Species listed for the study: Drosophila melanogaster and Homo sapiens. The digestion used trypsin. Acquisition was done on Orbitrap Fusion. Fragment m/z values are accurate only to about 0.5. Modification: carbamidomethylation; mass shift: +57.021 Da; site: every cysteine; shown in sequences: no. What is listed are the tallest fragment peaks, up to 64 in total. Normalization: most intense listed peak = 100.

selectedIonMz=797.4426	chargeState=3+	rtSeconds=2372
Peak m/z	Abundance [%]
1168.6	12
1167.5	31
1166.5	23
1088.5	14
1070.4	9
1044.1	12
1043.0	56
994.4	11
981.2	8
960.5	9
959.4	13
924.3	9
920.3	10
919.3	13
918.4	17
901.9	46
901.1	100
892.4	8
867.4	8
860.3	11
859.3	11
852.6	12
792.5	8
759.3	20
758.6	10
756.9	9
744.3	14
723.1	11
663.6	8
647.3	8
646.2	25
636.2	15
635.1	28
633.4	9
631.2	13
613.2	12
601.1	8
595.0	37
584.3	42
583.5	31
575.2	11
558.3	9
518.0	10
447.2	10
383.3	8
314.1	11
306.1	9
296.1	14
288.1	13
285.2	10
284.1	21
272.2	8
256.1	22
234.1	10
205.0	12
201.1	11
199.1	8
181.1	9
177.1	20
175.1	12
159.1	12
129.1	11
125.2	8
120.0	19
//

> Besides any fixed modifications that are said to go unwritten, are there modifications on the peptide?
No, nothing to report.

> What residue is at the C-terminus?
Lysine, K.

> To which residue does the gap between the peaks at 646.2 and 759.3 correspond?
The gap comes to 113.1. The residue that fits is leucine or isoleucine (L/I), residue mass 113.1.

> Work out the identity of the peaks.
234.1 (y(2)), 447.2 (y(4)), 575.2 (y(5)), 288.1 (y(5) 2+), 646.2 (y(6)), 759.3 (y(7)), 959.4 (y(9)), 201.1 (b(2)), 314.1 (b(3)), 583.5 (b(6)), 867.4 (b(9)), 924.3 (b(10)), 129.1 (y(1)-H2O), 558.3 (y(5)-NH3), 1088.5 (y(10)-H2O), 296.1 (b(3)-H2O), 120.0 (imm. F), 647.3 (y(6) iso1), 960.5 (y(9) iso1)

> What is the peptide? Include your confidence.
VTIVGIGQVGMASAFSILAQNVSK - secure, 99%

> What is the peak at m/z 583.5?
m/z 583.5 is b(6): the first 6 residues (VTIVGI), charge 1+.

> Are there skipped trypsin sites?
Zero missed sites.